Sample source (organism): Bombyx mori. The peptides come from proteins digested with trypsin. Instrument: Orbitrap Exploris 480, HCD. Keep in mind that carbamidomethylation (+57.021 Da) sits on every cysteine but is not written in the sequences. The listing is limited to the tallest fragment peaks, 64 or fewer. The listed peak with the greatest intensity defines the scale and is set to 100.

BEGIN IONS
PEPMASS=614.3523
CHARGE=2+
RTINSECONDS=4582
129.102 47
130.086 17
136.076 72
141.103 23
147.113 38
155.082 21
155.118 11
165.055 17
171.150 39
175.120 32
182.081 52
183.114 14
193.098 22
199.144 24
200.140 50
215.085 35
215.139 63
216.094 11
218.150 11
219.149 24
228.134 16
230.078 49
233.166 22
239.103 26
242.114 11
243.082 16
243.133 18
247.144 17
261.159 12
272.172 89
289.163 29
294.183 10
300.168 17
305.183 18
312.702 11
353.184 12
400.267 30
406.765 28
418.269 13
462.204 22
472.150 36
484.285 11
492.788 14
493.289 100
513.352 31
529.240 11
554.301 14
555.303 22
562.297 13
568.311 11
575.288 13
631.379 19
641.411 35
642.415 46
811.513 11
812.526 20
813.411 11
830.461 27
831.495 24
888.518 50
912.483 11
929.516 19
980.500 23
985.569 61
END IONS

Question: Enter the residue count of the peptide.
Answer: Length: 12 residues.

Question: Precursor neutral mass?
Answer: 1226.690 Da, calculated as (m/z − 1.00728) × 2.

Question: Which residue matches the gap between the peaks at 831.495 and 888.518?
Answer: With a residue mass of 57.021, glycine (G) matches the gap of 57.023.

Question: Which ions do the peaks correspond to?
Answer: 147.113 = y1; 218.150 = y2; 305.183 = y3; 418.269 = y4; 631.379 = y6; 831.495 = y8; 888.518 = y9; 985.569 = y10; 493.289 = y10^2; 243.133 = b2; 129.102 = y1-H2O; 130.086 = y1-NH3; 200.140 = y2-H2O; 484.285 = y10-H2O^2; 215.139 = a2; 242.114 = PGS internal; 568.311 = PGSLNV internal

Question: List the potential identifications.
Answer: IEPGSLNVLSAK (confident)